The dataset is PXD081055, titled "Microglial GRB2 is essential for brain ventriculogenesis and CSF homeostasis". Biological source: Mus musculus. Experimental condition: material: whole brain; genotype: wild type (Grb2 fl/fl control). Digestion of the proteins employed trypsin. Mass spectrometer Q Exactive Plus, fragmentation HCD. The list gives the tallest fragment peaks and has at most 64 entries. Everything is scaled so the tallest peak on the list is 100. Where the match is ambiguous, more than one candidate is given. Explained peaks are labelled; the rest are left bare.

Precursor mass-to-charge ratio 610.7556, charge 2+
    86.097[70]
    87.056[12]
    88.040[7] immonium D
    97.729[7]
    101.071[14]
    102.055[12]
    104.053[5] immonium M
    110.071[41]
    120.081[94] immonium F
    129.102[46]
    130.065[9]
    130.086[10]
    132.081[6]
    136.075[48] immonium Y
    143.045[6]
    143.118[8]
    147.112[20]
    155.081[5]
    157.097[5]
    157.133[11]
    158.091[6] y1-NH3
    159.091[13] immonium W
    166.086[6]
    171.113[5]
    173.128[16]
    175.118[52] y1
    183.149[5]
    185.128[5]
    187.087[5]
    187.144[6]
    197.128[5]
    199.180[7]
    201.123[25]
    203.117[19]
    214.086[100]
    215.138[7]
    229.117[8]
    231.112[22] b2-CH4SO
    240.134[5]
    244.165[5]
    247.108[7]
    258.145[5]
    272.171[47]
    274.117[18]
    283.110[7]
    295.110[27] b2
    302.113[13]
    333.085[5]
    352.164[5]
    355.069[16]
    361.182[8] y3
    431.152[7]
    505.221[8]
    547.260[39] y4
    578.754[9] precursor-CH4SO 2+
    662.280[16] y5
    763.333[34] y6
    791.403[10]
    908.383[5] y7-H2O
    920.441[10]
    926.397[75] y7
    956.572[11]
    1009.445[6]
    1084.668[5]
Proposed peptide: FM[Oxidation]YTDWADR
Est. probability: 99%
PTMs: oxidation on M2; Chemical formula: C55H73N13O17S; Calculated mass: 1219.4968 Da; Explained intensity: 40%; Bonds covered: 6 of 8; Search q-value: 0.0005; Measured neutral mass: 1219.497 Da